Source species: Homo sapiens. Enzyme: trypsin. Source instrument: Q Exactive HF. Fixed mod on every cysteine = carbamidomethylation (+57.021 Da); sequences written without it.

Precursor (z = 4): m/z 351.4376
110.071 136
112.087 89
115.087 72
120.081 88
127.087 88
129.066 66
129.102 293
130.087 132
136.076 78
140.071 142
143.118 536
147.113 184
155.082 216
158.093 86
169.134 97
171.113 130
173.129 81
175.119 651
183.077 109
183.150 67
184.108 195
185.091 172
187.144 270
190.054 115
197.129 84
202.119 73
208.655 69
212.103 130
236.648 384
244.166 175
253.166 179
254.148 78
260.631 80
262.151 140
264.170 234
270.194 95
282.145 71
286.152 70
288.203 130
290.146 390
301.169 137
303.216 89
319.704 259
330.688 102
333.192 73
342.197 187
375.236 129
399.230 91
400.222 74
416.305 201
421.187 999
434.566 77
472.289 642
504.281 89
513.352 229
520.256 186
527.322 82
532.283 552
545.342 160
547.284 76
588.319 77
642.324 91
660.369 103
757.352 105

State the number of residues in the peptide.
The peptide has 11 residues.

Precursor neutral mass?
Applying (m/z − 1.00728) × 4 yields 1401.721 Da.

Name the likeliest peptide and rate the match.
TLREQDDELRK (prob. 0.99)

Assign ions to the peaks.
112.087 -> R-NH3 immonium | 129.102 -> y1-H2O | 130.087 -> y1-NH3 | 147.113 -> y1 | 187.144 -> a2 | 197.129 -> b2-H2O | 208.655 -> y3 2+ | 264.170 -> y4-H2O 2+ | 303.216 -> y2 | 330.688 -> y5 2+ | 421.187 -> b7-NH3 2+ | 434.566 -> y10 3+ | 545.342 -> y4 | 660.369 -> y5